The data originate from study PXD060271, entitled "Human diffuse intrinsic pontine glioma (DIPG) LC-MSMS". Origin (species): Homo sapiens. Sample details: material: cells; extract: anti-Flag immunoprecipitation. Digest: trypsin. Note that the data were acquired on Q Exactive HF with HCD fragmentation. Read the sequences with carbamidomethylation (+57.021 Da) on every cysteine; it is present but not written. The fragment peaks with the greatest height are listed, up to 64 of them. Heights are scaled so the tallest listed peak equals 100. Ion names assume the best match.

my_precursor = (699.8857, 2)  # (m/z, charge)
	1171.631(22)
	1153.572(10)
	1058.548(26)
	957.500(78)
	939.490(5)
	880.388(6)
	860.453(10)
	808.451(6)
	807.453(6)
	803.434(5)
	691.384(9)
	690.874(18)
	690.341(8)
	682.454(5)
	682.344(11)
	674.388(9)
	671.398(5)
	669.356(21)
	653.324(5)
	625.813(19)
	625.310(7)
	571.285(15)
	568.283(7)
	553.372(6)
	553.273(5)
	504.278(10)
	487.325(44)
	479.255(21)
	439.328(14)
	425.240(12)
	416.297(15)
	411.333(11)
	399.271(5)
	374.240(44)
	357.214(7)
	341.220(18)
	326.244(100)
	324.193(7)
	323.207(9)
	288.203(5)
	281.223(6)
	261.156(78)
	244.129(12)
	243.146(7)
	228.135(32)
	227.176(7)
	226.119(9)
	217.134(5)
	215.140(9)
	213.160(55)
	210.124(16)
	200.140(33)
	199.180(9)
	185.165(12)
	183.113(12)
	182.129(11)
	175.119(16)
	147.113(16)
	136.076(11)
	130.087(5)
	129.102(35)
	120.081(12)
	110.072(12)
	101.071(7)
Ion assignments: 957.500: y10, 129.102: y1-H2O, 200.140: a2, 228.135: b2, 1058.548: y11, 1171.631: y12, 479.255: y10²⁺, 341.220: b3, 690.874: parent-H2O²⁺, 210.124: b2-H2O, 147.113: y1, 425.240: b4-NH3, 504.278: y5, 860.453: y9, 674.388: y7, 323.207: b3-H2O, 324.193: b3-NH3, 101.071: a1, 130.087: y1-NH3, 803.434: y8, 939.490: y10-H2O
Hits:
#1 QVITPGEGIAQSAK (0.99)
Mods: none
Elemental formula: C60H103N17O21
Monoisotopic mass: 1397.7514 Da
Precursor error: +3.9 ppm
Protein: YEATS domain-containing protein 2 (YEATS2, Q9ULM3)
Precursor neutral mass: 1397.757 Da
Order not shown by the fragments: Q1-V2, G8-I9, A10-A13